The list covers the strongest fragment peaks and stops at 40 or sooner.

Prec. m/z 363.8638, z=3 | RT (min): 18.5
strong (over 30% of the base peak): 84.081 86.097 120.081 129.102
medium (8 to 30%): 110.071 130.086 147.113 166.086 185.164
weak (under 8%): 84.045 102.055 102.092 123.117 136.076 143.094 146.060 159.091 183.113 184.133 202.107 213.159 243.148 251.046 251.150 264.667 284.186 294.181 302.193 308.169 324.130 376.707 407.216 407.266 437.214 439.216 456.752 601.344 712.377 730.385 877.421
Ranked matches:
1) LVM[+15.9949]EGHLFK [99%]
Chemical formula: C50H80N12O13S
Precursor mass error: +0.7 ppm
Intensity explained: 78%
Cleavages seen: 6 of 8
Taxon: Homo sapiens
Precursor neutral mass: 1088.570 Da
Explained peaks:
ion	m/z
E-H2O immonium	84.045
K-NH3 immonium	84.081
L/I immonium	86.097
E immonium	102.055
H immonium	110.071
F immonium	120.081
y1-H2O	129.102
y1-NH3	130.086
y1	147.113
a2	185.164
b2	213.159
int. HL	251.150
y2	294.181
int. GHL	308.169
int. EGH	324.130
y7-CH4SO++	407.216
y3	407.266
int. EGHL	437.214
y7++	439.216
y5	601.344
y6-H2O	712.377
y6	730.385
y7	877.421

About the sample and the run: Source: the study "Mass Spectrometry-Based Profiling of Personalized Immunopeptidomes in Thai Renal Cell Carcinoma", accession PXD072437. The sample comes from Homo sapiens. Experimental condition: material: kidney tumour tissue; clinical group: renal cell carcinoma; extract: HLA class I immunopeptides (W6/32 immunoprecipitation); fraction: 3. The samples were not digested with a protease. Instrument | Q Exactive HF.